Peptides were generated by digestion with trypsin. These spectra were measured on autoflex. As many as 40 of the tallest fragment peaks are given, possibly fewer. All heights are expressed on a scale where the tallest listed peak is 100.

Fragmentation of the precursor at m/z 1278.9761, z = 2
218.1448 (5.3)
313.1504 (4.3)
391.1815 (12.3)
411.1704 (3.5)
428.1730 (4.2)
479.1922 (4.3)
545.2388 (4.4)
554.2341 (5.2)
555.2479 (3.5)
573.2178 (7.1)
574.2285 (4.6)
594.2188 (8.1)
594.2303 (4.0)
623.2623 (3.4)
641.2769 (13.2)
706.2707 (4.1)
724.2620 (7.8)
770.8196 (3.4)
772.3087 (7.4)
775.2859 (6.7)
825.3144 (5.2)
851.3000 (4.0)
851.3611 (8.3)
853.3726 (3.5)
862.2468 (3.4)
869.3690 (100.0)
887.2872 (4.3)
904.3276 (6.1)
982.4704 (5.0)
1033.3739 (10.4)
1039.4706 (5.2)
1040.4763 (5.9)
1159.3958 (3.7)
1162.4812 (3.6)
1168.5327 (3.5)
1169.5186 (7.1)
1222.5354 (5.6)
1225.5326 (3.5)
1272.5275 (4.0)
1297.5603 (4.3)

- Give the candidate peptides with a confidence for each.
  [-17.0265]-QASASYDS[+79.9663]EEEEEGLPMSYDEK
Chance of being right: 98%

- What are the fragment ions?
  m/z 391.1815: y3
m/z 641.2769: y5
m/z 772.3087: y6
m/z 869.3690: y7
m/z 982.4704: y8
m/z 1039.4706: y9
m/z 1168.5327: y10
m/z 1297.5603: y11
m/z 428.1730: b5
m/z 706.2707: b7
m/z 623.2623: y5-H2O
m/z 851.3611: y7-H2O
m/z 775.2859: b8-H3PO4
m/z 904.3276: b9-H3PO4
m/z 1033.3739: b10-H3PO4
m/z 479.1922: internal PMSY
m/z 594.2188: internal PMSYD
m/z 1040.4763: y9 iso1

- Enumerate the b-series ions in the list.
  b5 and b7.

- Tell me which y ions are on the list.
  y3, y5, y6, y7, y8, y9, y10 and y11.